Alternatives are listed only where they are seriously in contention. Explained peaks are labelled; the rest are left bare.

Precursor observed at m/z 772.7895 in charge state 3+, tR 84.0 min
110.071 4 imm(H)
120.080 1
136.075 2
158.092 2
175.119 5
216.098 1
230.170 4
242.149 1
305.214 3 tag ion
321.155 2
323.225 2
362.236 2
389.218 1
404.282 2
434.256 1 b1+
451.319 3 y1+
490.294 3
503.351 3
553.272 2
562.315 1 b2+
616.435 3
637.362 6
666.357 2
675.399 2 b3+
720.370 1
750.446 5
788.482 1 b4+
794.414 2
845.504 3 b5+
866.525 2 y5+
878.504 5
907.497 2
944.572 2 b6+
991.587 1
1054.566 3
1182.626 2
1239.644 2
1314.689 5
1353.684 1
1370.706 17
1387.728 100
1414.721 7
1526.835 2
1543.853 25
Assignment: [TMTpro]-EQLLGVQQHLSNTLK[TMTpro] [90%]
Modified residues: a TMTpro tag on the N-terminus and a TMTpro tag on K15
Calculated mass: 2315.3458 Da
Mass error: +0.4 ppm
Matched intensity: 9%
Bonds covered: 8 of 14
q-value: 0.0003
Species: Mus musculus
Measured neutral mass: 2315.347 Da
Likely co-fragmented peptide: [TMTpro]-GQFLQLSQYR (2+), giving y1+ = 175.119 | b2+ = 490.294 | y4+ = 553.272 | b3+ = 637.362 | y5+ = 666.357 | b4+ = 750.446 | y6+ = 794.414 | b5+ = 878.504 | y7+ = 907.497 | b6+ = 991.587 | y8+ = 1054.566 | y9+ = 1182.626

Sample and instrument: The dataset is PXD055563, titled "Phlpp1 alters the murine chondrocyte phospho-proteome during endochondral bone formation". Species of origin: Mus musculus. Recorded for this sample: material: chondrocytes; extract: total protein (unenriched); fraction: 01. The protease used was trypsin. Run on Orbitrap Fusion Lumos.